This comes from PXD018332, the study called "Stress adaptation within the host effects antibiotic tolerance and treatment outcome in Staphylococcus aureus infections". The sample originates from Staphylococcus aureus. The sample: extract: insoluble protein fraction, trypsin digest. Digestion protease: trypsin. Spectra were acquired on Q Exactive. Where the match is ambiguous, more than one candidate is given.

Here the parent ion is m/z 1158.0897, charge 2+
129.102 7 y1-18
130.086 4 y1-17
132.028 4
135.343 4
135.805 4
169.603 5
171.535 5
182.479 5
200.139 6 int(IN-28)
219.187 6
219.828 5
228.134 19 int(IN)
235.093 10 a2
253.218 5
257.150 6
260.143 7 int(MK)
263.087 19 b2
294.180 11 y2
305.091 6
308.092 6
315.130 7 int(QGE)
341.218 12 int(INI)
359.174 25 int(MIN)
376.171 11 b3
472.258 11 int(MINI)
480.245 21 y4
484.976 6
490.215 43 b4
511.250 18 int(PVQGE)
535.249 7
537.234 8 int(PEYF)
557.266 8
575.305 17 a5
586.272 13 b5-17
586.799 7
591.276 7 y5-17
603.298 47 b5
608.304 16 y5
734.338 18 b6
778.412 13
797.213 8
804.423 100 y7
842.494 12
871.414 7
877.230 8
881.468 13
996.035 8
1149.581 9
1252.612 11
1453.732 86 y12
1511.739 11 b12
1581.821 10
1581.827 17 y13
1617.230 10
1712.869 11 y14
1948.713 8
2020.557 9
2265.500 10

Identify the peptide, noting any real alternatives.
{"MMINIMKPEYFIPVQGEFK": 0.99}

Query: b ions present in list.
b2, b3, b4, b5, b6 and b12.

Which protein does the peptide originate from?
Ribonuclease J 2 (rnj2, Q99UJ7), residues 378 to 396.

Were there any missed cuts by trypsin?
There are none.